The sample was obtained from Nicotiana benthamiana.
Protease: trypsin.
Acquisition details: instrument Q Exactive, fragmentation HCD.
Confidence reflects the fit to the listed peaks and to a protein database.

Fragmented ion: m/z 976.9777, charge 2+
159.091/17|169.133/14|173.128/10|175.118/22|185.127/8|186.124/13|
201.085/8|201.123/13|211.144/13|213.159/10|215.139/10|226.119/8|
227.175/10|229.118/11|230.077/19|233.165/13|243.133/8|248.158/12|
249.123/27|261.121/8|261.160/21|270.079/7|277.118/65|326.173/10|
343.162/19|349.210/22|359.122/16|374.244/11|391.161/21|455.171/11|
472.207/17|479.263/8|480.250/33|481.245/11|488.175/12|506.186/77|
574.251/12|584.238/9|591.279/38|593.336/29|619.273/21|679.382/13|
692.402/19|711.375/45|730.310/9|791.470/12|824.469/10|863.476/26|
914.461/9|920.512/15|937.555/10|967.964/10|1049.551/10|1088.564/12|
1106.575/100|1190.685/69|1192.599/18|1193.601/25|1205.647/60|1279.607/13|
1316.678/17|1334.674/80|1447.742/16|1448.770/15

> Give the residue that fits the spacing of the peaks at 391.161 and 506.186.
With a residue mass of 115.027, aspartate (D) matches the gap of 115.025.

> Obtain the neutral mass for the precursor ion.
Evaluating 2 × (m/z − 1.00728) gives 1951.941 Da.

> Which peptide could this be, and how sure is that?
FENDIEVGEEVVLMTTK 99%

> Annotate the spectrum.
{"internal DI-CO": 201.123, "internal VL": 213.159, "internal IE-CO": 215.139, "internal DI": 229.118, "internal ND": 230.077, "internal IE": 243.133, "y2": 248.158, "a2": 249.123, "b2": 277.118, "internal NDI": 343.162, "y3": 349.210, "internal END": 359.122, "b3": 391.161, "internal ENDI": 472.207, "y4": 480.250, "b4-H2O": 488.175, "b4": 506.186, "a5": 591.279, "y5": 593.336, "b5": 619.273, "y6": 692.402, "b6-H2O": 730.310, "y7": 791.470, "y8": 920.512, "p-H2O++": 967.964, "y9": 1049.551, "y10-H2O": 1088.564, "y10": 1106.575, "y11": 1205.647, "y12-H2O": 1316.678, "y12": 1334.674}